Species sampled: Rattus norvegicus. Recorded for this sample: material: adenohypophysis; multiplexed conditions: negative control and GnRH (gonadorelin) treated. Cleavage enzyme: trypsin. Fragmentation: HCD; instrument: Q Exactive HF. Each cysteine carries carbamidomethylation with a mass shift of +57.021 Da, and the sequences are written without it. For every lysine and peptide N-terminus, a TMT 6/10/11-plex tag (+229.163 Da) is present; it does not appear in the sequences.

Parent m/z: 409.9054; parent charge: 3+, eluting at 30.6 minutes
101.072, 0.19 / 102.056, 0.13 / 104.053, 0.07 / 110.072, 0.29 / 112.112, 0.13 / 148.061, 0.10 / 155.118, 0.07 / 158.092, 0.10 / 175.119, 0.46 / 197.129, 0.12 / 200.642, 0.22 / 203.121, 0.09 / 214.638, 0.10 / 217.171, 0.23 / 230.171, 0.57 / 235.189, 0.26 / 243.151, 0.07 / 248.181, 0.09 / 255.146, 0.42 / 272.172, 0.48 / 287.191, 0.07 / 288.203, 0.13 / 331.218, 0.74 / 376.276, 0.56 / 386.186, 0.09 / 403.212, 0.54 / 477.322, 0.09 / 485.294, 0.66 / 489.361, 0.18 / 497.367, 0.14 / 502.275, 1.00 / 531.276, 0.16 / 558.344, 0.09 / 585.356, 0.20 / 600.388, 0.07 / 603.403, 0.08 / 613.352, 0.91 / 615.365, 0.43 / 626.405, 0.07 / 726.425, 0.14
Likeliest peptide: TPGQIVMPR (90%)
Molecular formula: C51[13C]4H95N14[15N]O14S | Calculated monoisotopic mass: 1226.7008 Da | Backbone bonds with an ion: 6 of 8 | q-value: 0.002 | From protein: Inosine triphosphate pyrophosphatase (Itpa, D3ZW55) | Protein positions: 136-144 | Organism: Rattus norvegicus | Precursor neutral mass: 1226.694 Da | Residues whose order the peaks leave open: P2-G3, I5-V6
Interpreted peaks: {"immonium Q": 101.07, "immonium M": 104.05, "y1-NH3": 158.09, "y1": 175.12, "cleaved tag": 230.17, "y2-NH3": 255.15, "y2": 272.17, "b1": 331.22, "y3-NH3": 386.19, "y3": 403.21, "b3": 485.29, "a4": 585.36, "b4": 613.35, "y5": 615.37}